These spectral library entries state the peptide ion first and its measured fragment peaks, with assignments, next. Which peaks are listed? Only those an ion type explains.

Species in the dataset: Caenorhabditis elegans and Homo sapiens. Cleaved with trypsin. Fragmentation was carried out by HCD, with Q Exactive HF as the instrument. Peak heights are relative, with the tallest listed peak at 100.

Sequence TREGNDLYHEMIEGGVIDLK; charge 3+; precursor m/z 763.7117
201.124[7] <int(DL-CO)>; 214.118[4] <int(GGV)>; 229.118[8] <int(DL)>; 239.113[3] <int(HE-CO)>; 241.129[5] <b2-NH3>; 242.186[6] <y2-H2O>; 249.098[4] <int(HE-H2O)>; 260.197[53] <y2>; 267.109[12] <int(HE)>; 301.127[3] <int(YH)>
337.148[3] <b6++>; 343.161[7] <int(NDL)>; 374.172[3] <int(EMI)>; 375.224[20] <y3>; 380.139[3] <int(HEM-H2O)>; 398.151[4] <int(HEM)>; 488.306[13] <y4>; 543.752[42] <b9++>; 608.274[100] <b10++>; 644.399[4] <y6>
670.849[9] <y12++>; 673.290[44] <b6>; 673.793[50] <b11++>; 701.422[14] <y7>; 730.338[19] <b12++>; 757.708[3] <prec-H2O+++>; 786.374[33] <b7>; 794.858[16] <b13++>; 812.460[3] <y8-H2O>; 823.367[10] <b14++>
830.465[17] <y8>; 842.878[5] <b15-H2O++>; 851.879[42] <b15++>; 901.415[12] <b16++>; 921.442[22] <a8>; 943.546[14] <y9>; 949.438[73] <b8>; 1015.469[15] <b18++>; 1074.585[16] <y10>; 1086.495[9] <b9>
1203.630[12] <y11>; 1215.539[6] <b10>; 1340.681[4] <y12>
P(correct): 99%

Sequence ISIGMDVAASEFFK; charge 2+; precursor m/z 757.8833
120.081[32] <immonium F>; 129.102[18] <y1-H2O>; 130.087[13] <y1-NH3>; 147.113[30] <y1>; 171.113[17] <int(IG)>; 173.129[100] <a2>; 183.113[22] <b2-H2O>; 189.069[9] <int(GM)>; 201.124[94] <b2>; 217.082[8] <int(SE)>
247.075[10] <int(MD)>; 258.145[37] <int(SIG)>; 286.140[13] <int(DVA)>; 294.181[37] <y2>; 296.197[17] <b3-H2O>; 304.096[26] <int(GMD)>; 346.143[7] <int(MDV)>; 357.175[9] <int(DVAA)>; 359.156[7] <int(AASE)>; 364.150[13] <int(SEF)>
371.229[9] <b4>; 389.186[7] <int(SIGM)>; 403.165[10] <int(GMDV)>; 417.180[22] <int(IGMD)>; 441.250[42] <y3>; 570.294[18] <y4>; 657.325[35] <y5>; 799.401[54] <y7>; 898.469[25] <y8>; 1013.496[33] <y9>
1144.537[14] <y10>; 1201.557[56] <y11>; 1314.644[8] <y12>; 1401.676[9] <y13>
P(correct): 99%